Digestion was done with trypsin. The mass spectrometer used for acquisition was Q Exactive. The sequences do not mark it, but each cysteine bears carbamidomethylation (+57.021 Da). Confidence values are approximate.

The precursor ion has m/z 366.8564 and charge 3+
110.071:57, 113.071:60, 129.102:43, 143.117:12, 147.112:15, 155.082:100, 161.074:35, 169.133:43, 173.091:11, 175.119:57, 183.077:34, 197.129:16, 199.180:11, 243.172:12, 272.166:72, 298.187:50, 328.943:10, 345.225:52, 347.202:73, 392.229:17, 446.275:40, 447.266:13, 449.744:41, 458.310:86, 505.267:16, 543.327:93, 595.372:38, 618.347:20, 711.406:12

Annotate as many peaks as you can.
- y1 +R, 175.119
- y3 +AV, 345.225
- y4 +L, 458.310
- y5 +H, 595.372
- y5^2+, 298.187
- y7^2+ +ST, 392.229
- y8^2+ +D, 449.744
- b2-18, 183.077
- a2, 173.091
- imm(H), 110.071

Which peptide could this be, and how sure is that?
EADSTHLAVR, high, 99%

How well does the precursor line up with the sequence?
The theoretical value, m/z 366.8561, yields a relative error of +0.8 ppm.